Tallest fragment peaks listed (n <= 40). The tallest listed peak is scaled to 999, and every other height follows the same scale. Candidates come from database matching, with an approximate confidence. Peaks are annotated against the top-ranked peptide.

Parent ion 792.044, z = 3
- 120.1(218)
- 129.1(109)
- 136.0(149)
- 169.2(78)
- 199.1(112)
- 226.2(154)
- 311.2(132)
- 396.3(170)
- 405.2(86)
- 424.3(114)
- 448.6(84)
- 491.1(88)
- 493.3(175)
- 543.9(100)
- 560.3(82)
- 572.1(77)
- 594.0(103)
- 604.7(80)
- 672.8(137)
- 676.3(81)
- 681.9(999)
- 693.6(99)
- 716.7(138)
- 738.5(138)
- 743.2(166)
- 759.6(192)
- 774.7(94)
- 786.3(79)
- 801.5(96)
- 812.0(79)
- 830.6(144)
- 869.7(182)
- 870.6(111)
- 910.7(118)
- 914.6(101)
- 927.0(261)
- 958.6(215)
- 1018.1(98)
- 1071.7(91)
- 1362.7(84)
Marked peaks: 493.3 is y(5), 830.6 is y(8) +SHI, 958.6 is y(9) +Q, 1071.7 is y(10) +L, 604.7 is y(11)++ +H, 1362.7 is y(13) +PG, 681.9 is y(13)++, 738.5 is y(14)++ +I, 812.0 is y(15)++ +F, 869.7 is y(16)++ +D, 927.0 is y(17)++ +D, 129.1 is b(2) +AG, 676.3 is b(19)+++, 1018.1 is y(19)-H3PO4++, 311.2 is b(4)-H3PO4, 424.3 is b(5)-H3PO4, 759.6 is precursor-H3PO4+++, 786.3 is precursor-H2O+++, 120.1 is immonium F
Top hit: AGLS[+79.9663]LDDFIPGHLQSHIGSSSR [99%]
Modified residues: phosphorylation on S4; Molecular formula: C99H157N30O36P; Calculated monoisotopic mass: 2373.1114 Da; Matched intensity: 60%; Cleavages seen: 12 of 21; From protein: Vinexin (SORBS3, O60504); Location: 10-31; Protein's organism: Homo sapiens; Precursor neutral mass: 2373.110 Da; Residues the ladder does not order: A1-G2, L3-L5, P10-G11, S15-I17, G18-S19, S20-R22

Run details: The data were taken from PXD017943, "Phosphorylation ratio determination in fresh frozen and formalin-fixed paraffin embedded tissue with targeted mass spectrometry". The sample was taken from Homo sapiens. Recorded for this sample: material: fresh frozen brain tissue; clinical group: glioblastoma multiforme. The mass spectrometer used for acquisition was Orbitrap Fusion Lumos. Fragment m/z values are accurate only to about 0.5.